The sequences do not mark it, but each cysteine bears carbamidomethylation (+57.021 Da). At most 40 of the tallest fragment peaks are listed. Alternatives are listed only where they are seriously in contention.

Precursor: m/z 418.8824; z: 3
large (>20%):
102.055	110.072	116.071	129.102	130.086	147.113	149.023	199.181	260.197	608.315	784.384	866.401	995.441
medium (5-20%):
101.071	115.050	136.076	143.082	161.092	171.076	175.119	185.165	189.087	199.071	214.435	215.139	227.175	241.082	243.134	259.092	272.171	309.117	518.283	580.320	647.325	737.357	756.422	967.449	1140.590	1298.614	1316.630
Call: GGDKIHEEELK (secure, 99%)
Theoretical neutral mass: 1253.6252 Da
Precursor error: +0.2 ppm
Intensity explained: 60%
Cleavages seen: 7 of 10
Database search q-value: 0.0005
Precursor neutral mass: 1253.625 Da
Stretches of unproven order: D3-I5
Ions assigned: 147.113 is y1 | 260.197 is y2 | 518.283 is y4 | 647.325 is y5 | 784.384 is y6 | 1140.590 is y9 | 115.050 is b2 | 608.315 is b6 | 737.357 is b7 | 866.401 is b8 | 995.441 is b9 | 129.102 is y1-H2O | 130.086 is y1-NH3 | 171.076 is b4-NH3++ | 580.320 is a6 | 967.449 is a9 | 102.055 is E immonium | 110.072 is H immonium

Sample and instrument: organism=Nicotiana benthamiana. The sample: material: leaf; extract: streptavidin-enriched biotinylated proteins; treatment: biotin labelling; method: Q Exactive HF, top7; pooled peak list. The digesting enzyme was trypsin. Fragment m/z values are singly charged equivalents where a charge could be assigned, and as recorded otherwise.